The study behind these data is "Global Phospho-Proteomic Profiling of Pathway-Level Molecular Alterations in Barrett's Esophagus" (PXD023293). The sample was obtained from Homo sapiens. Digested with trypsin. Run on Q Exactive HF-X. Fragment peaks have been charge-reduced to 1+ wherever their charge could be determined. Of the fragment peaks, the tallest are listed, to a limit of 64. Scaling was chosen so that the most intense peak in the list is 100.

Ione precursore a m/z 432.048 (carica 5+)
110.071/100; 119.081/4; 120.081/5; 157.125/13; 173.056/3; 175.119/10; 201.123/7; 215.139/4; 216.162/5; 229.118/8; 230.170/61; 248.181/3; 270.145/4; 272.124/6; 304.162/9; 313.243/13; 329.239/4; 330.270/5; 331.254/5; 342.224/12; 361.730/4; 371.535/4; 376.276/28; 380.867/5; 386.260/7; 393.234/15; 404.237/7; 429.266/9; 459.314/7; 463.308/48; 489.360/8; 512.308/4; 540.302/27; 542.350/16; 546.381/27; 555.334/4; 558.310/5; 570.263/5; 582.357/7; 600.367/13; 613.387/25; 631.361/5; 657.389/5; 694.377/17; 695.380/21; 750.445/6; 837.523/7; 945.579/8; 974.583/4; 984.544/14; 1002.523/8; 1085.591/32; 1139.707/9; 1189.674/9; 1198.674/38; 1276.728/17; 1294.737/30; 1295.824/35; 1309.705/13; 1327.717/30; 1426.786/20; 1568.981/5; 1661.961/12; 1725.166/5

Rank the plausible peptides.
TK[TMT6plex]DGVVEITGK[TMT6plex]HEER
Probability: 99%
Competing matches: none

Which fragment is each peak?
- 175.119: y1
- 304.162: y2
- 570.263: y4
- 984.544: y6
- 1085.591: y7
- 1198.674: y8
- 1327.717: y9
- 1426.786: y10
- 459.314: b2
- 631.361: b4
- 1309.705: y9-H2O
- 272.124: int. DGV
- 110.071: H immonium
- 230.170: whole tag

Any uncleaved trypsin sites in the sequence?
Missed after K2 and K11; count 2.

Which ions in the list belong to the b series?
b2 and b4.

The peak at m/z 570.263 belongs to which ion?
m/z 570.263 is due to y4, that is, the last 4 residues (HEER), charge 1+.

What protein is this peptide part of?
Heat shock protein beta-1 (HSPB1, P04792), residues 113 to 127.